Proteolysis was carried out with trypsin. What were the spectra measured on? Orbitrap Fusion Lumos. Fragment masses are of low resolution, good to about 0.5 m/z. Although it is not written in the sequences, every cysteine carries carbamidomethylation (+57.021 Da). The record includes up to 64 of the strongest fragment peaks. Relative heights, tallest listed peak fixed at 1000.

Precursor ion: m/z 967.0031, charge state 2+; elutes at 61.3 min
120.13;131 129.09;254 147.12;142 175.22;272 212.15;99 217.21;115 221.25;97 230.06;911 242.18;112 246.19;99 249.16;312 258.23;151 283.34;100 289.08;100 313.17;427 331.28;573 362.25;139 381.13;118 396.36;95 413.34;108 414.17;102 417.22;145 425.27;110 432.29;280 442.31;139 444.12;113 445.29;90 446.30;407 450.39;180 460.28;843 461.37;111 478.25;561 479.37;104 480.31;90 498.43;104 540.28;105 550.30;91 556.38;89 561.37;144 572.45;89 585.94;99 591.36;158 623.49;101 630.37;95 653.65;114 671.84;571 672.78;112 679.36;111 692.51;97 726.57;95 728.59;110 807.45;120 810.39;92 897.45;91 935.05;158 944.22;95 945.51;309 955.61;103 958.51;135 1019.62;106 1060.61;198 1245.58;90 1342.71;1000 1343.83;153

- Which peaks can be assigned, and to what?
  1342.71 [y13], 230.06 [b2], 460.28 [b4-H2O], 331.28 [b3], 671.84 [y13(2+)], 478.25 [b4], 313.17 [b3-H2O], 446.30 [y4], 945.51 [y9], 175.22 [y1], 1060.61 [y10], 591.36 [b5], 1343.83 [y13 iso1], 561.37 [y5], 120.13 [Imm-F], 461.37 [b4-H2O iso1], 728.59 [y14(2+)], 479.37 [b4 iso1], 623.49 [y12(2+)], 246.19 [y2], 212.15 [b2-H2O], 1245.58 [y12]

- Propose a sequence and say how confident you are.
  TQTFIPGKDAALEDSIAR
Confidence: 99%
Also possible: none

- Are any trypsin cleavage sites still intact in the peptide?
  The count is 1, after K8.

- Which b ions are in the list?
  b2, b3, b4 and b5.